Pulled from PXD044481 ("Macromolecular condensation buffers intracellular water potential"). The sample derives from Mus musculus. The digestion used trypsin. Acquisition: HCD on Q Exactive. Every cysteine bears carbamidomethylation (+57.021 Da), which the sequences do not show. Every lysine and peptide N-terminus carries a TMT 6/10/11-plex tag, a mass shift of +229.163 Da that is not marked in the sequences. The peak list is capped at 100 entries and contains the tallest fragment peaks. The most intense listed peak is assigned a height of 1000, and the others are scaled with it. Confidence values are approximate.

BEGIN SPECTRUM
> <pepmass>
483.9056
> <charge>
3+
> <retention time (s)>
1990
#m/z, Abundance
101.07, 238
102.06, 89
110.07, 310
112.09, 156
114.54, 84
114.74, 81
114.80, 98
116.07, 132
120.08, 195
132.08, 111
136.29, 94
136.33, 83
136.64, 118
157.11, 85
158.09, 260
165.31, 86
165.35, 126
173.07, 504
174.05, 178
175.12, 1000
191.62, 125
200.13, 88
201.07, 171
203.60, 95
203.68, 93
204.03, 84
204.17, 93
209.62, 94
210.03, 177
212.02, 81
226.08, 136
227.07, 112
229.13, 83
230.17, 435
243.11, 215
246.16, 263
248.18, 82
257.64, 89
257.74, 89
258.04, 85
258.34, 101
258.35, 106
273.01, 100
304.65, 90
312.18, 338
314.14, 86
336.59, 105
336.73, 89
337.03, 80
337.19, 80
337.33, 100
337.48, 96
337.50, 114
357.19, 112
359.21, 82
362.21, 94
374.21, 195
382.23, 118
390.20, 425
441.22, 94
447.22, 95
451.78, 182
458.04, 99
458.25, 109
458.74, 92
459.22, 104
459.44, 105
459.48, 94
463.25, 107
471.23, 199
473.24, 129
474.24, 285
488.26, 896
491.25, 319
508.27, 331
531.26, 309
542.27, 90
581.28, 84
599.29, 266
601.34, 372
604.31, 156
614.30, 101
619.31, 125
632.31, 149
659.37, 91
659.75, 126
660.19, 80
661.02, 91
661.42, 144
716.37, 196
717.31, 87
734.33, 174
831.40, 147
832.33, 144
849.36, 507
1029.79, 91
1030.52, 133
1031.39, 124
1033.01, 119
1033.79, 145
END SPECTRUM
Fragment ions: 101.07 is immonium Q, 112.09 is immonium R-NH3, 157.11 is y1-H2O, 158.09 is y1-NH3, 175.12 is y1, 229.13 is y2-NH3, 230.17 is intact tag, 246.16 is y2, 314.14 is internal-NQA, 357.19 is y3-NH3, 362.21 is a1, 374.21 is y3, 390.20 is b1, 463.25 is a2, 471.23 is y4-NH3, 473.24 is b2-H2O, 488.26 is y4, 491.25 is b2, 601.34 is y5, 619.31 is b3, 716.37 is y6, 717.31 is b4-NH3, 734.33 is b4, 831.40 is y7, 832.33 is b5-NH3, 849.36 is b5
Leading candidate: CTQDDINQAR, 90%
Chemical formula: C54[13C]4H97N18[15N]O22S; Calculated mass: 1448.6881 Da; Intensity explained: 41%; Bond coverage: 9 of 9; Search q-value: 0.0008; Protein match: Epidermal growth factor receptor substrate 15-like 1 (Eps15l1, Q60902); Precursor neutral mass: 1448.695 Da; Residues the ladder does not order: none